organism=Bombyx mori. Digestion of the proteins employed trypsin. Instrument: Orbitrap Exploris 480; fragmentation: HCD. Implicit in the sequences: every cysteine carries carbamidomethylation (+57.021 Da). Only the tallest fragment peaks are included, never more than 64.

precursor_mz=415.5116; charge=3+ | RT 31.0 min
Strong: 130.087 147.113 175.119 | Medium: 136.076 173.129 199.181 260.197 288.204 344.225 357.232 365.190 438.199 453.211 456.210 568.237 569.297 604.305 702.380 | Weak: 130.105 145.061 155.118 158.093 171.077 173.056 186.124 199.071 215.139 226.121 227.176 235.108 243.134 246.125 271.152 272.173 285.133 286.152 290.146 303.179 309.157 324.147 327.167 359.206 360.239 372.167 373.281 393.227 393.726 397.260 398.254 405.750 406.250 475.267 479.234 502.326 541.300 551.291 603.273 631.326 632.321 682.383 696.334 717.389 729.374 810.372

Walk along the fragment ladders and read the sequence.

Precursor m/z 415.5116 at 3+ works out to 1243.513 Da neutral mass.

Series: y; read from: C-terminus; start: water plus a proton (19.018):
y1 175.119: +156.101 = R
y2 290.146: +115.027 = D
y3 453.211: +163.065 = Y
y4 568.237: +115.026 = D
y5 696.334: +128.097 = K
y6 810.372: +114.038 = N
Remainder from the last y ion to MH+: 434.15 = a gap of unknown composition

From these steps alone: <434.15>NKDYDR.

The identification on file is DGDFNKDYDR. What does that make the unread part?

Gap 434.15 -> DGDF (434.144)
Total: 1243.511 Da calculated, 1243.513 Da from the precursor.

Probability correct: 99%
Explained peaks: 175.119 = y1 | 290.146 = y2 | 453.211 = y3 | 568.237 = y4 | 696.334 = y5 | 810.372 = y6 | 173.056 = b2 | 158.093 = y1-NH3 | 145.061 = a2 | 136.076 = Imm-Y